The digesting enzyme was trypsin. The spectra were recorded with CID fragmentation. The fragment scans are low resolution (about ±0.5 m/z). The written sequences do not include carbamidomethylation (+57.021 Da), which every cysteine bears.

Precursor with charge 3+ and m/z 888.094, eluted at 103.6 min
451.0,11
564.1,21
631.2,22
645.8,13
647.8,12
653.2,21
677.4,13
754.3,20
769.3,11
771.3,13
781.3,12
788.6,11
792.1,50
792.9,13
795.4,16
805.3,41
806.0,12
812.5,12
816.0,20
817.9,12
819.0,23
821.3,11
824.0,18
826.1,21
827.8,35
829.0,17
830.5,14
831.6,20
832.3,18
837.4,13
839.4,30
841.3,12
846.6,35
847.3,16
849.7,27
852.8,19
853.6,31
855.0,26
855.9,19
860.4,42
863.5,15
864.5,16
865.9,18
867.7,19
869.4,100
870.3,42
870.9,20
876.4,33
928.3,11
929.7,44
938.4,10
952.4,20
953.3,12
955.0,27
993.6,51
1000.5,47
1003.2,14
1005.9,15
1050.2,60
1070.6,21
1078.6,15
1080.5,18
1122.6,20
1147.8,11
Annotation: 1050.2: y18(2+), 993.6: y17(2+), 792.1: y13(2+), 1000.5: y8, 929.7: y15(2+), 805.3: b7, 955.0: b16(2+), 564.1: b4, 653.2: y5, 754.3: y6, 952.4: b8, 1122.6: b19(2+), 1080.5: b9, 677.4: b5, 953.3: b8 M+1, 451.0: b3
Proposed peptides:
1) [Acetyl]-MNYIIGAFKPPCDIFVTFSDER (prob. 0.99)
PTMs: acetylation on the N-terminus | Molecular formula: C122H180N28O35S2 | Monoisotopic mass: 2661.2607 Da | Cleavages seen: 10 of 21 | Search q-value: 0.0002 | Observed mass: 2661.260 Da | Residues whose order the peaks leave open: M1-Y3, G6-A7, P10-I14, F15-V16, F18-S19, D20-R22